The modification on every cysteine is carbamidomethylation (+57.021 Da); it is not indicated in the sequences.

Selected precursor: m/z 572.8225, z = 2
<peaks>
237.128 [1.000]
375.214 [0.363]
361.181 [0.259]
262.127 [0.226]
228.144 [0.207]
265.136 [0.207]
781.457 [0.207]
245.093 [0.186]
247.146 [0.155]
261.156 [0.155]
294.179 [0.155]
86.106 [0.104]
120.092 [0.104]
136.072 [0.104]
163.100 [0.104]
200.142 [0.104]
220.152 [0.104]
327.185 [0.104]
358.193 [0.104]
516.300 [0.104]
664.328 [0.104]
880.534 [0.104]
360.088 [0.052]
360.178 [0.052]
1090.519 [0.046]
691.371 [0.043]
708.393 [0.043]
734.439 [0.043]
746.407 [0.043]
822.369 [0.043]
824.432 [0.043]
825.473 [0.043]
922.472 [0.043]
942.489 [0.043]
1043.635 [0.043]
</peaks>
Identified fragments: 294.179 [y2], 781.457 [y6], 880.534 [y7]
Hits:
1. TYVFNIIFK (good)
PTMs: none
Formula: C58H85N11O13
Calculated mass: 1143.6328 Da
Precursor error: -2.1 ppm
Share of listed intensity explained: 10%
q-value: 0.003
Protein: Gap junction alpha-3 protein (GJA3, P41987)
Residues: 144-152
Protein's organism: Bos taurus

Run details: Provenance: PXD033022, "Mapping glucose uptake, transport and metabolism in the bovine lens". The biological material was derived from Bos taurus. Cleaved with trypsin. The experiment used TripleTOF 5600 as its mass spectrometer.